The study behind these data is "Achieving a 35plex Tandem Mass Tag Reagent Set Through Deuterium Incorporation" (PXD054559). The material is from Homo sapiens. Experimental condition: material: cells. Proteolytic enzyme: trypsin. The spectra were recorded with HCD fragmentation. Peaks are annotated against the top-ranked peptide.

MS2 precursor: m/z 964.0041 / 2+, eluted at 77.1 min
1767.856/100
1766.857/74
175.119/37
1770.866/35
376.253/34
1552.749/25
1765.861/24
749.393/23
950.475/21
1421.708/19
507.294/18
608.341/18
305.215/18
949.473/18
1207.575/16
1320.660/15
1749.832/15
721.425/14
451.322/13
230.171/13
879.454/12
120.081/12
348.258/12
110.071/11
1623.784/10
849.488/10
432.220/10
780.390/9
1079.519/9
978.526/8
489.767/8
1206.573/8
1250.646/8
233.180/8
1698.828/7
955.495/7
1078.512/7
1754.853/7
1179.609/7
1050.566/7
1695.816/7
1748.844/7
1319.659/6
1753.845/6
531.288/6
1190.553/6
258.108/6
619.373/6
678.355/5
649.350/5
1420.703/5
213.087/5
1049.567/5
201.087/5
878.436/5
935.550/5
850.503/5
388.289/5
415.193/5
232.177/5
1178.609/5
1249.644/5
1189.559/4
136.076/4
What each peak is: 120.081 is immonium F, 175.119 is y1, 258.108 is internal-GAE, 305.215 is intact tag, 348.258 is a1, 376.253 is b1, 415.193 is y4-NH3, 432.220 is y4, 507.294 is b2, 531.288 is y5, 608.341 is b3, 678.355 is y6, 721.425 is b4, 749.393 is y7, 849.488 is b5, 878.436 is y8, 949.473 is y9, 950.475 is y9 M+1, 955.495 is prec-NH3 2+, 978.526 is b6, 1049.567 is b7, 1050.566 is b7 M+1, 1078.512 is y10, 1079.519 is y10 M+1, 1178.609 is b8, 1189.559 is y11-NH3, 1190.553 is y11-NH3 M+1, 1206.573 is y11, 1249.644 is b9, 1319.659 is y12, 1420.703 is y13
Assignment: [TMTpro]-AMTLQEAEAFVGAER (near certain)
PTMs: a TMTpro tag on the N-terminus | Chemical formula: C77[13C]7H136N20[15N]2O27S | Calculated mass: 1925.9842 Da | Precursor error: +4.9 ppm | Explained intensity: 41% | Cleavages seen: 12 of 14 | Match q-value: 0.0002 | Protein match: Plexin-B2 (PLXNB2, O15031) | Residues: 1122-1136 | Order taken from the database: G12-E14